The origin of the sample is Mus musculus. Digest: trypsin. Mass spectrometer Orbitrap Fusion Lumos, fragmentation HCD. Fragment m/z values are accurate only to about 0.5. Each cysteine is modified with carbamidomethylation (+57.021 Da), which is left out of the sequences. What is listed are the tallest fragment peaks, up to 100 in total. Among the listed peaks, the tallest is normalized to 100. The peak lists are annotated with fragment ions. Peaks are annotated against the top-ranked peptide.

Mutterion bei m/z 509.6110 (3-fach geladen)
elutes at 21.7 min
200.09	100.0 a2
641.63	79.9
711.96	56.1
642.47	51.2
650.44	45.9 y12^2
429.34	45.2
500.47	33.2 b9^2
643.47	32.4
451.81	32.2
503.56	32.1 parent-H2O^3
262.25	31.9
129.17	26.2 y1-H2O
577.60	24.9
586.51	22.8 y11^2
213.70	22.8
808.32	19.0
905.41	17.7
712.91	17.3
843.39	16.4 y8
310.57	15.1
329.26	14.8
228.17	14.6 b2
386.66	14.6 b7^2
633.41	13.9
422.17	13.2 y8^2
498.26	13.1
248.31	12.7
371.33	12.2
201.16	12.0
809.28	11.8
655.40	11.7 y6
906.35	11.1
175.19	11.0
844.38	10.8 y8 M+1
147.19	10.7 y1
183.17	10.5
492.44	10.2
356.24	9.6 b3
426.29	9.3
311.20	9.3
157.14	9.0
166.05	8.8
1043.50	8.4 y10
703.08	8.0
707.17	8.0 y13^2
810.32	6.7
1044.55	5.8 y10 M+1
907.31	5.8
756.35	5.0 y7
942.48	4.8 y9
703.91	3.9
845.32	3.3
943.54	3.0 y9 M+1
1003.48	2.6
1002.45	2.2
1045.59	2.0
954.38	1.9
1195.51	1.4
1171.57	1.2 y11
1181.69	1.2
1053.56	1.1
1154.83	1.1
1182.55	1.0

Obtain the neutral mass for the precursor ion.
A neutral mass of 1525.811 Da follows from (m/z − 1.00728) × 3.

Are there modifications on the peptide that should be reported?
Modifications to report: none.

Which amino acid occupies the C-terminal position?
Residue: lysine (K).

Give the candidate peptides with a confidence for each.
NIQQTVSTKGPPEK
Match confidence: firm

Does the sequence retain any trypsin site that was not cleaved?
n = 1; after K9.

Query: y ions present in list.
y1, y6, y7, y8, y9, y10, y11, y12 and y13.

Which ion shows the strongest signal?
m/z 200.09 corresponds to a2, i.e. the first 2 residues (NI), charge 1+, minus CO.